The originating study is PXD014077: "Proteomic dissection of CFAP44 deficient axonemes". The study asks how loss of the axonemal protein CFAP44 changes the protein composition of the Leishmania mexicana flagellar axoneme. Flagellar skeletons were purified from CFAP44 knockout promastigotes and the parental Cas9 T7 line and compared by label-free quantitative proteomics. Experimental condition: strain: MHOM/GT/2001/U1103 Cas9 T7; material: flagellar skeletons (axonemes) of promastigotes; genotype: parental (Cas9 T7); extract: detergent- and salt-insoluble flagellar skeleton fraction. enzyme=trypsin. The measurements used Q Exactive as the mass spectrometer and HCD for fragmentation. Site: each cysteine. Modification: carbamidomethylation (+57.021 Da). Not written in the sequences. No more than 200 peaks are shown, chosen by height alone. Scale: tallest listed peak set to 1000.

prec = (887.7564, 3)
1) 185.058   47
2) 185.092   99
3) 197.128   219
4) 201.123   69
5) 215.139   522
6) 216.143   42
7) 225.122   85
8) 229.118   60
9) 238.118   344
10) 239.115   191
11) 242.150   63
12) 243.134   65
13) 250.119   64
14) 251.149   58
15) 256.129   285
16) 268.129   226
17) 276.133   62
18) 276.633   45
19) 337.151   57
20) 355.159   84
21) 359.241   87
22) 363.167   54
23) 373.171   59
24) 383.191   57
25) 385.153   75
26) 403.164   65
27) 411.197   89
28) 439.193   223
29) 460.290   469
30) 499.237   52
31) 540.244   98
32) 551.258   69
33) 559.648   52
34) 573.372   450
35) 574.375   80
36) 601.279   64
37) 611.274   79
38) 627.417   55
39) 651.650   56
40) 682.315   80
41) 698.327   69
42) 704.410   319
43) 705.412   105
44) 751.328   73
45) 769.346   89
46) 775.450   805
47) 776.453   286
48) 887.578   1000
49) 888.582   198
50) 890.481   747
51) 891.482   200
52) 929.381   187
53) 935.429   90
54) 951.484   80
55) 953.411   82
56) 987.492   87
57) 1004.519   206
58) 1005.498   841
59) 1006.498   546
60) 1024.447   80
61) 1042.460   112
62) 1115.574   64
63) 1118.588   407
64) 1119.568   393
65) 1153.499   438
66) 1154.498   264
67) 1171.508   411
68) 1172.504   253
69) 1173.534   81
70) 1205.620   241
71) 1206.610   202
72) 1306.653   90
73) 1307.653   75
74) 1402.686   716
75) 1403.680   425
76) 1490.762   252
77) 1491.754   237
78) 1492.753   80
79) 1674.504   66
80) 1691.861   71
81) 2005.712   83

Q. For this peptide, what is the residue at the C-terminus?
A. R = arginine.

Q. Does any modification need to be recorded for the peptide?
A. Negative.

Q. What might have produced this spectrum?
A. ELCSAATHTAEPSTSLDDAMITALR [confident]

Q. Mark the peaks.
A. 359.24 [y_3 +ALR], 460.29 [y_4 +T], 573.37 [y_5 +I], 704.41 [y_6 +M], 775.45 [y_7 +A], 890.48 [y_8 +D], 1005.50 [y_9 +D], 1118.59 [y_10 +L], 1205.62 [y_11 +S], 1306.65 [y_12 +T], 1490.76 [y_14 +PS], 243.13 [b_2 +EL], 403.16 [b_3 +C], 1042.46 [b_10], 1171.51 [b_11 +E], 987.49 [y_9-H2O], 225.12 [b_2-H2O], 385.15 [b_3-H2O], 953.41 [b_9-H2O], 1024.45 [b_10-H2O], 1153.50 [b_11-H2O], 215.14 [a_2], 185.09 [internal-PS], 201.12 [internal-SL], 229.12 [internal-LD], 239.12 [internal-TH], 373.17 [internal-PSTS], 411.20 [internal-ATHT], 439.19 [internal-HTAE], 601.28 [internal-PSTSLD], 216.14 [a_2 isotope], 574.38 [y_5 isotope], 705.41 [y_6 isotope], 776.45 [y_7 isotope], 891.48 [y_8 isotope], 1006.50 [y_9 isotope], 1154.50 [b_11-H2O isotope], 1172.50 [b_11 isotope], 1307.65 [y_12 isotope], 1491.75 [y_14 isotope], 1492.75 [y_14 2nd isotope]

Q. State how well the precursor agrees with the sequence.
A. A theoretical m/z of 887.7547 puts the error at +1.9 ppm.

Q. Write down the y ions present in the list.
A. y3, y4, y5, y6, y7, y8, y9, y10, y11, y12 and y14.

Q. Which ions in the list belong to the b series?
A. b2, b3, b10 and b11.